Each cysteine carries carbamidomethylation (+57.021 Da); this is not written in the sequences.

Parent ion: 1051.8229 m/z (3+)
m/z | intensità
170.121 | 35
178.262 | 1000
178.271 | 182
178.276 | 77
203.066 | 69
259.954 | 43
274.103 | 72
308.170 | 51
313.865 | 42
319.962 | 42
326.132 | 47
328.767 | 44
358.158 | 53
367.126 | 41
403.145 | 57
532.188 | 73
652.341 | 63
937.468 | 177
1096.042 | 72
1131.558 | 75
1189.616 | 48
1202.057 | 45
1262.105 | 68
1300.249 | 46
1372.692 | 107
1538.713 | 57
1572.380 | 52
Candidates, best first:
* SDAEEVDFAGWLCSTIGLHQPSTPTHAAGV (very likely)
Modifications: only the fixed ones
Molecular formula: C137H205N37O47S
Cleavages seen: 8 of 29
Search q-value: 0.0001
Protein match: Dual specificity mitogen-activated protein kinase kinase 1 (MAP2K1, A0A2I3LF26)
Peaks accounted for: 203.07 -> b2, 274.10 -> b3, 308.17 -> int(GLH), 358.16 -> int(EEV), 403.15 -> b4, 532.19 -> b5, 652.34 -> y7, 937.47 -> y10, 1262.11 -> y24++, 1372.69 -> y14

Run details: Conditions of this sample: organism: Papio (baboon). The sample was digested using trypsin. Spectra were recorded on Orbitrap Fusion Lumos using HCD fragmentation.